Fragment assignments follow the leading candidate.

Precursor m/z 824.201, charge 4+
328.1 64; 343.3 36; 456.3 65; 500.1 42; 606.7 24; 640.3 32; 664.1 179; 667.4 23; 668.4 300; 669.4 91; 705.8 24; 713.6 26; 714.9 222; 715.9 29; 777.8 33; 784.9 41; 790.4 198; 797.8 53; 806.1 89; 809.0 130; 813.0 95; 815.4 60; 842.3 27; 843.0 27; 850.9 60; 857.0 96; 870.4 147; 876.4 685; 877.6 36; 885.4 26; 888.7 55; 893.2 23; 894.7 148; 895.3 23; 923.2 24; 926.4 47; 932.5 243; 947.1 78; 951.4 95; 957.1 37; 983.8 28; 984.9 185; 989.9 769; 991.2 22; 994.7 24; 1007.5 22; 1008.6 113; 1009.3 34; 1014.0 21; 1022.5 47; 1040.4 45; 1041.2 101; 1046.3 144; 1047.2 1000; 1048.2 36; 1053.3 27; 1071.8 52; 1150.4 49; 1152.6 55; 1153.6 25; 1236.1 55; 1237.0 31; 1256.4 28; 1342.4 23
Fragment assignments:
- y3, 328.1
- b1, 343.3
- b2, 456.3
- y5, 500.1
- b7^2+, 664.1
- b4, 668.4
- b4 isotope, 669.4
- b8^2+, 713.6
- b12^3+, 714.9
- b14^3+, 790.4
- y13^2+, 806.1
- b16^3+, 857.0
- y14^2+, 870.4
- y19^3+, 876.4
- b11^2+, 893.2
- b17^3+, 894.7
- y9, 926.4
- b18^3+, 932.5
- b19^3+, 951.4
- y16^2+ or y22^3+, 984.9
- b20^3+, 989.9
- b21^3+, 1008.6
- b22^3+, 1047.2
- b12^2+, 1071.8
- y11, 1152.6
- y11 isotope, 1153.6
Candidate peptides:
* (tmt)-LLPDWK(tmt)DVEETK(tmt)PELSLLGDGDH 0.99
Modified residues: a TMT 6/10/11-plex tag on the N-terminus, a TMT 6/10/11-plex tag on K6 and a TMT 6/10/11-plex tag on K12
Molecular formula: C140[13C]12H240N31[15N]3O46
Monoisotopic mass: 3292.7800 Da
Matched intensity: 75%
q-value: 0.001
Taxon: Rattus norvegicus

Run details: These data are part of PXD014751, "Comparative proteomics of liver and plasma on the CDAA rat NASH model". Species sampled: Rattus norvegicus. The sample: strain: Han Wistar (RjHan:WI); time: 12 weeks on diet; diet: CDAA and CSAA animals mixed in one TMT plex. Protein digestion was performed with trypsin. Note that the data were acquired on Orbitrap Fusion Lumos with CID fragmentation. Expect fragment mass errors of up to 0.5 m/z.